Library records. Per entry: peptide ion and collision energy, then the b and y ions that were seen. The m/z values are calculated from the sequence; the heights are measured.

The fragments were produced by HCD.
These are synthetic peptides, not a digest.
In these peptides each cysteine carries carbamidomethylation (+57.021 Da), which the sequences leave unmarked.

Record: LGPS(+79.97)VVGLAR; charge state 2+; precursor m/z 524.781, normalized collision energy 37
171.113, 6 <b2>;
175.119, 14 <y1>;
246.156, 9 <y2>;
258.169, 8 <y5(2+)>;
268.166, 6 <b3>;
359.240, 6 <y3>;
416.262, 80 <y4>;
439.728, 19 <y8(2+)>;
468.239, 3 <y9(2+)>;
515.330, 100 <y5>;
614.398, 33 <y6>;
781.397, 6 <y7>;
935.471, 2 <y9>

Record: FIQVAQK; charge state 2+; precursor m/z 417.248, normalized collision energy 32
147.113, 34 <y1>;
261.160, 29 <b2>;
275.171, 38 <y2>;
343.713, 3 <y6(2+)>;
346.208, 100 <y3>;
389.218, 15 <b3>;
445.277, 55 <y4>;
488.287, 2 <b4>;
573.336, 84 <y5>;
686.420, 24 <y6>

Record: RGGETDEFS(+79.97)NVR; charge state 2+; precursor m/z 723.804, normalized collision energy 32
175.119, 65 <y1>;
214.130, 4 <b2>;
274.187, 9 <y2>;
388.230, 20 <y3>;
400.194, 14 <b4>;
501.242, 8 <b5>;
616.269, 100 <b6>;
702.297, 6 <y5>;
745.311, 39 <b7>;
892.380, 11 <b8>

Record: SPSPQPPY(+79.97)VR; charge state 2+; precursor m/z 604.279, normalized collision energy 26
175.119, 3 <y1>;
185.092, 14 <b2>;
272.124, 10 <b3>;
356.165, 8 <y5(2+)>;
369.177, 2 <b4>;
468.721, 69 <y7(2+)>;
497.235, 26 <b5>;
512.237, 29 <y8(2+)>;
560.763, 9 <y9(2+)>;
614.270, 6 <y4>;
711.323, 100 <y5>;
839.381, 2 <y6>;
936.434, 24 <y7>;
1023.466, 12 <y8>;
1033.439, 2 <b9>

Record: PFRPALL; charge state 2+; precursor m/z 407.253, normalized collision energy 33
132.102, 43 <y1>;
245.128, 4 <b2>;
245.186, 8 <y2>;
249.645, 4 <b4(2+)>;
285.163, 38 <b5(2+)>;
341.705, 8 <b6(2+)>;
401.230, 26 <b3>;
413.276, 7 <y4>;
498.282, 4 <b4>;
569.319, 100 <b5>;
682.404, 47 <b6>;
716.445, 100 <y6>

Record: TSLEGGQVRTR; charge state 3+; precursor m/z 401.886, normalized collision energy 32
175.119, 12 <y1>;
189.087, 17 <b2>;
276.167, 6 <y2>;
358.712, 5 <y6(2+)>;
387.222, 82 <y7(2+)>;
432.268, 2 <y3>;
451.744, 100 <y8(2+)>;
508.286, 85 <y9(2+)>;
551.802, 45 <y10(2+)>;
773.438, 5 <y7>;
902.480, 2 <y8>

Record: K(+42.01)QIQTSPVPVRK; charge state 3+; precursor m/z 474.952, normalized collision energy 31
147.113, 2 <y1>;
250.171, 12 <y4(2+)>;
270.661, 7 <b4(2+)>;
299.171, 18 <b2>;
321.184, 1 <b5(2+)>;
348.232, 5 <y6(2+)>;
391.748, 2 <y7(2+)>;
402.282, 4 <y3>;
412.255, 16 <b3>;
499.335, 100 <y4>;
540.314, 11 <b4>;
562.843, 2 <y10(2+)>;
598.404, 6 <y5>;
641.362, 6 <b5>;
695.456, 56 <y6>;
728.394, 7 <b6>;
782.488, 5 <y7>;
883.536, 5 <y8>

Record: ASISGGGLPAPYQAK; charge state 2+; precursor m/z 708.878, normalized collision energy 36
147.113, 4 <y1>;
159.076, 8 <b2>;
218.150, 5 <y2>;
272.160, 3 <b3>;
346.208, 13 <y3>;
359.193, 4 <b4>;
387.711, 2 <y7(2+)>;
509.272, 7 <y4>;
530.257, 3 <b7>;
606.325, 100 <y5>;
677.362, 11 <y6>;
774.414, 88 <y7>;
887.499, 5 <y8>;
944.520, 4 <y9>;
1001.541, 5 <y10>;
1058.563, 12 <y11>;
1145.595, 14 <y12>

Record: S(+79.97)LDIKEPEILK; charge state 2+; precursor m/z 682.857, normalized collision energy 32
147.113, 68 <y1>;
260.197, 60 <y2>;
281.090, 6 <b2>;
373.281, 20 <y3>;
396.117, 15 <b3>;
428.761, 21 <y7(2+)>;
485.303, 40 <y8(2+)>;
542.816, 28 <y9(2+)>;
599.376, 100 <y5>;
728.419, 70 <y6>;
766.338, 9 <b6>;
856.514, 95 <y7>;
969.598, 55 <y8>;
992.434, 10 <b8>;
1084.625, 21 <y9>;
1105.518, 10 <b9>

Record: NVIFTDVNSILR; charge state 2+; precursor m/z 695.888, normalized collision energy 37
175.119, 18 <y1>;
214.119, 79 <b2>;
288.203, 4 <y2>;
327.203, 21 <b3>;
401.287, 4 <y3>;
474.271, 2 <b4>;
488.319, 5 <y4>;
602.362, 14 <y5>;
701.430, 46 <y6>;
816.457, 25 <y7>;
917.505, 60 <y8>;
1064.573, 100 <y9>;
1177.658, 62 <y10>